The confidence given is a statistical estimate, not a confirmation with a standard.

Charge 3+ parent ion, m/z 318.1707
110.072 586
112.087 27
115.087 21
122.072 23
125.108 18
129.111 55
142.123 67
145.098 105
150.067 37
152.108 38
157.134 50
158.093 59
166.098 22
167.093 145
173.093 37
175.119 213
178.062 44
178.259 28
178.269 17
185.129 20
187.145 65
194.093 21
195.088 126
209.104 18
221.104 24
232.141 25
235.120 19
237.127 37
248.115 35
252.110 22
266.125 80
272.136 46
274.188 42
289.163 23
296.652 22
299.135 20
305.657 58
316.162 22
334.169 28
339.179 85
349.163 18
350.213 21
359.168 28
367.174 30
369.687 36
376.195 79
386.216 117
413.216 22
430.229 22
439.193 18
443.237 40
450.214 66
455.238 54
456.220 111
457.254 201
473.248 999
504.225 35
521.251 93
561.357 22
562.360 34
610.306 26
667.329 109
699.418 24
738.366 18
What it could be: {"LTAGHPSNR": 0.99}
Mods: none; Elemental formula: C39H65N15O13; Mass error: +1.7 ppm; Bond coverage: 7 of 8; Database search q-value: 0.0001; Protein's organism: Rhizobium etli; Precursor neutral mass: 951.490 Da
Peak identities: {"immonium H": 110.072, "immonium R-NH3": 112.087, "TA-CO internal": 145.098, "y1-NH3": 158.093, "GH-CO internal": 167.093, "TA internal": 173.093, "y1": 175.119, "a2": 187.145, "GH internal": 195.088, "HP internal": 235.120, "y4^2+": 237.127, "AGH internal": 266.125, "y2-NH3": 272.136, "y2": 289.163, "y5-H2O^2+": 296.652, "PSN internal": 299.135, "y5^2+": 305.657, "y6^2+": 334.169, "y3-NH3": 359.168, "TAGH internal": 367.174, "y7^2+": 369.687, "y3": 376.195, "y4-H2O": 455.238, "y4-NH3": 456.220, "y4": 473.248, "y5": 610.306, "y6": 667.329, "y7": 738.366}

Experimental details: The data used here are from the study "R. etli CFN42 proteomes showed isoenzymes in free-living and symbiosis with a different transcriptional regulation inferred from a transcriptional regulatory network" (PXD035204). Sample source (organism): Rhizobium etli CFN 42. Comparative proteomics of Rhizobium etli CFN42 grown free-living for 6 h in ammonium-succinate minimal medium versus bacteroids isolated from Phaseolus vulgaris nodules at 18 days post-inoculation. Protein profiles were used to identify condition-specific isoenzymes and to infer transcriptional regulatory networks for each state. The sample: strain: CFN42; material: free-living cells; setting: free-living culture; time: 6 h growth; medium: minimal medium with ammonium chloride and succinate. Digest: trypsin. Peptides were fragmented with HCD and the spectra were recorded on LTQ.